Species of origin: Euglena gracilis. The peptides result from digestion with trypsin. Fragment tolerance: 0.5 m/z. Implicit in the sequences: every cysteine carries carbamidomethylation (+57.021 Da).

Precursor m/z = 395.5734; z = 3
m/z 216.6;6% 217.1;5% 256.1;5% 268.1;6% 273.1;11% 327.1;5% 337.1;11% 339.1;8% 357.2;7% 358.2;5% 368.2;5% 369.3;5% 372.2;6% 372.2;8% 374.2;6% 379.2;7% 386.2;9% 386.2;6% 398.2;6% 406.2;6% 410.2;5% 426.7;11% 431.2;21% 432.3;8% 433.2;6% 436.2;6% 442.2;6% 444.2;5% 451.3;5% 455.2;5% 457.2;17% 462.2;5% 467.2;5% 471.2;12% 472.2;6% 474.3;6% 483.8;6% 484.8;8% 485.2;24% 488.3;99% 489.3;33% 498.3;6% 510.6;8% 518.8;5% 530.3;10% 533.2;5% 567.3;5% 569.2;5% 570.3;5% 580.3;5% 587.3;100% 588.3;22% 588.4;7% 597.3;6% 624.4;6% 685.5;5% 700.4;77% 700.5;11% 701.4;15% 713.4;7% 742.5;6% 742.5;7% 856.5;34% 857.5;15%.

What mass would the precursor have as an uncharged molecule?
A neutral mass of 1183.698 Da follows from (m/z − 1.00728) × 3.

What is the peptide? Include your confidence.
LSQGVIVK(+114.04)AR (very strong)

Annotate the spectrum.
y3 = 488.3 | y4 = 587.3 | y5 = 700.4 | y7 = 856.5 | b4 = 386.2 | b5 = 485.2 | y3-NH3 = 471.2 | b4-H2O = 368.2 | b5-H2O = 467.2 | b6-H2O = 580.3 | y3 isotope = 489.3 | y4 isotope = 588.3 | y7 isotope = 857.5

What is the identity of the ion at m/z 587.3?
m/z 587.3, ion y4, the last 4 residues (VKAR), charge 1+.

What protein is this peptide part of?
60S large subunit ribosomal protein uL15 variant 1 (A0A7L5NXZ9), residues 122 to 131.